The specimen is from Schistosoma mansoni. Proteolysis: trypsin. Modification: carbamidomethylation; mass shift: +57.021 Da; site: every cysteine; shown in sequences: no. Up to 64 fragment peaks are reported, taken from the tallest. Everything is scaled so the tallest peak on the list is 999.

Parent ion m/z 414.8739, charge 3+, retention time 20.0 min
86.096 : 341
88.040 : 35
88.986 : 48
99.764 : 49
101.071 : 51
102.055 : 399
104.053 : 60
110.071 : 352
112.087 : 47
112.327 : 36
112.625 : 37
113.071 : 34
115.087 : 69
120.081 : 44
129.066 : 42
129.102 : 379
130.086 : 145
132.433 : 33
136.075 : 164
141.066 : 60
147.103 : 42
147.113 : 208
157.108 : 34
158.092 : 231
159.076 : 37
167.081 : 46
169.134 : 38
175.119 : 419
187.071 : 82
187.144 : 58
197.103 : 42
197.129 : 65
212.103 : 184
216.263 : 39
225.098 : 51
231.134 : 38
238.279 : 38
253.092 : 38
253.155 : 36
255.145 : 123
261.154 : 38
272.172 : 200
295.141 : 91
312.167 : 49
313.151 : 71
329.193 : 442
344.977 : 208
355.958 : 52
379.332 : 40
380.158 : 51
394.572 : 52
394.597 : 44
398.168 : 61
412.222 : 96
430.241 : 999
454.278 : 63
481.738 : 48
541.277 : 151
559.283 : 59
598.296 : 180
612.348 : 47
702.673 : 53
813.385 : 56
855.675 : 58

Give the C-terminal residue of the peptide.
That is arginine (R).

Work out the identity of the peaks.
- 101.07: int AG-CO
- 102.06: immonium E
- 112.09: immonium R-NH3
- 129.07: int AG
- 141.07: int TG-H2O
- 157.11: y1-H2O
- 158.09: y1-NH3
- 159.08: int TG
- 169.13: a2
- 175.12: y1
- 187.07: int GE
- 197.13: b2
- 212.10: int PN
- 255.15: y2-NH3
- 272.17: y2
- 295.14: int PNT-H2O
- 312.17: y3-NH3
- 313.15: int PNT
- 329.19: y3
- 412.22: b4
- 430.24: y4
- 541.28: y5-H2O
- 559.28: y5
- 598.30: y6-H2O

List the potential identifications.
VPNTAGSGETGPR
Est. probability: 0.99

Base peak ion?
m/z 430.241 is labelled y4, which refers to the last 4 residues (TGPR), charge 1+.

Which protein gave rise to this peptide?
Calcium-transporting ATPase (A0A5K4EN06), residues 508 to 520; number of other genes with the same peptide: 2.

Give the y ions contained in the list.
y1, y2, y3, y4 and y5.